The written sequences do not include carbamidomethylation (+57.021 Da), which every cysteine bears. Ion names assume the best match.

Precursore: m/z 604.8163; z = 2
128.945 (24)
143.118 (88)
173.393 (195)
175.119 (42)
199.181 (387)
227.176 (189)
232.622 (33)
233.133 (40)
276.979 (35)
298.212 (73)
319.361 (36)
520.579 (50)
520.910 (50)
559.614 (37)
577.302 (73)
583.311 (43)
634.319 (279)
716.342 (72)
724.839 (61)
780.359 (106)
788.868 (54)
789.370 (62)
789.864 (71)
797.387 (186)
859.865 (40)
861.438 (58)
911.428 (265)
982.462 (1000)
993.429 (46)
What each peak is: 175.119 [y(1)] | 577.302 [y(5)] | 634.319 [y(6)] | 797.387 [y(7)] | 911.428 [y(8)] | 982.462 [y(9)] | 227.176 [b(2)] | 298.212 [b(3)] | 780.359 [y(7)-NH3] | 199.181 [a(2)]
Proposed peptides:
1) IIANYGSDSIR: high
Elemental formula: C52H85N15O18
Calculated mass: 1207.6197 Da
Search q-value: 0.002
Taxon: Ferrimicrobium acidiphilum
Observed mass: 1207.618 Da

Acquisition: The sample is from Ferrimicrobium acidiphilum DSM 19497. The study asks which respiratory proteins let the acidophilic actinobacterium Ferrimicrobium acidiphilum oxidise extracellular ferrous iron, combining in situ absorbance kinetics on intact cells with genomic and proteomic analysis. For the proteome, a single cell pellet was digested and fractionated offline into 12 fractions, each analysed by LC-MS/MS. Experimental condition: run type: fraction series; strain: DSM 19497; material: cells; fraction: basic reverse phase fraction 09. The proteins had been digested by trypsin. Instrument = Orbitrap Fusion; fragmentation = HCD.